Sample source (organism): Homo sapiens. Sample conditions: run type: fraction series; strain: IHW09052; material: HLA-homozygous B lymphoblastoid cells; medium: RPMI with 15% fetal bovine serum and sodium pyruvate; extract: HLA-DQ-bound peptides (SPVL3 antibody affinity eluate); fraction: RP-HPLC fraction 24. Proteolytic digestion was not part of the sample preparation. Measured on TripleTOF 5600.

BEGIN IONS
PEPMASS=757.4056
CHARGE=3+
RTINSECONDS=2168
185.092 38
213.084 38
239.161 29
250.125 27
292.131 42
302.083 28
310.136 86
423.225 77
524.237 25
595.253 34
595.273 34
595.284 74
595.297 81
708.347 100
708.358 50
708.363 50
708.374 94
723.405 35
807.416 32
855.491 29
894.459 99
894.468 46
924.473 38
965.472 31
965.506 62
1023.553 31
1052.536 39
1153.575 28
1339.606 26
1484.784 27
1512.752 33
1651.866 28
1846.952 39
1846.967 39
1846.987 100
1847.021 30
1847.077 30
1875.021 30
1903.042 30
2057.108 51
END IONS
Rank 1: DPPIPVAKIDATSASVLASRFD (prob. 99%)
Backbone bonds with an ion: 11 of 21
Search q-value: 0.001
From protein: Protein disulfide-isomerase A4 (PDIA4, P13667)
Location: 112-133
Protein's organism: Homo sapiens
Order not fixed by the main ion series: D1-P2, P5-V6, A7-A11, S15-V16, S19-D22
Peak identities:
524.237	y4
595.284	y5
708.363	y6
894.468	y8
965.506	y9
1052.536	y10
1153.575	y11
1651.866	y16
213.084	b2
310.136	b3
423.225	b4
292.131	b3-H2O
185.092	a2